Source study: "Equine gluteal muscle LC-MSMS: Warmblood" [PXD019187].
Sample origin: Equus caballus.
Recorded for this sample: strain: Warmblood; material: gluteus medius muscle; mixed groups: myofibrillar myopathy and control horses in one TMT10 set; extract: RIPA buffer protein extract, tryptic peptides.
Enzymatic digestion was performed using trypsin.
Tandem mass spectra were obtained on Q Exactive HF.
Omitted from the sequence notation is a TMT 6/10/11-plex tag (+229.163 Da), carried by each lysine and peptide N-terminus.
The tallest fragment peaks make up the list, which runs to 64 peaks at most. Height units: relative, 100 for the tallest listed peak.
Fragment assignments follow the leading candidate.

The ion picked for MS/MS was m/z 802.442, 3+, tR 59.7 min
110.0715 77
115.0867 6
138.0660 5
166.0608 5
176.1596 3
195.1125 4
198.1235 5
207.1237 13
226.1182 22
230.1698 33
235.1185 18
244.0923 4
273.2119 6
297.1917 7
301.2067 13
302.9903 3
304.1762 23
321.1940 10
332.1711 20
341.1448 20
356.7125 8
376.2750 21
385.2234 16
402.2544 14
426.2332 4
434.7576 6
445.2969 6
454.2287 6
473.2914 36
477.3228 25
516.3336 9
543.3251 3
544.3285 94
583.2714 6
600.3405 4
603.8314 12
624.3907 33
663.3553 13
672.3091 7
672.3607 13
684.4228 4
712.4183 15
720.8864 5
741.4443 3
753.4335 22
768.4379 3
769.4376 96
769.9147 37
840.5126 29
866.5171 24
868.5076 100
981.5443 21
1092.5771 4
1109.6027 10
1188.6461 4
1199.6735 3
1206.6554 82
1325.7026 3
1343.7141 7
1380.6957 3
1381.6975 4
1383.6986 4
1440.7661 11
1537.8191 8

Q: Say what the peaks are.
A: 110.0715 [imm(H)] | 195.1125 [int PP] | 198.1235 [int PQ-CO] | 207.1237 [int PH-CO] | 226.1182 [int PQ] | 230.1698 [cleaved tag] | 235.1185 [int PH] | 244.0923 [int QD] | 273.2119 [a1] | 301.2067 [b1] | 332.1711 [int PPH] | 341.1448 [int PQD] | 376.2750 [y1] | 402.2544 [b2] | 445.2969 [a3] | 454.2287 [int PQDL] | 473.2914 [b3] | 477.3228 [y2] | 516.3336 [a4] | 544.3285 [b4] | 583.2714 [int PQDLE] | 600.3405 [b11++] | 603.8314 [y8++] | 624.3907 [y3] | 663.3553 [y9-H2O++] | 672.3091 [int PPHPQD] | 672.3607 [y9++] | 684.4228 [a6] | 712.4183 [b6] | 720.8864 [y10++] | 741.4443 [a7] | 753.4335 [y4] | 769.4376 [b7] | 840.5126 [a8] | 866.5171 [y5] | 868.5076 [b8] | 981.5443 [y6] | 1092.5771 [y7-NH3] | 1109.6027 [y7] | 1188.6461 [y8-H2O] | 1199.6735 [b11] | 1206.6554 [y8] | 1325.7026 [y9-H2O] | 1343.7141 [y9] | 1440.7661 [y10] | 1537.8191 [y11]

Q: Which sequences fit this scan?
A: ATAAPAGVPPHPQDLEFTK
P(correct): 99%
Also possible: none close

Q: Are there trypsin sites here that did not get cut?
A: No missed cleavages.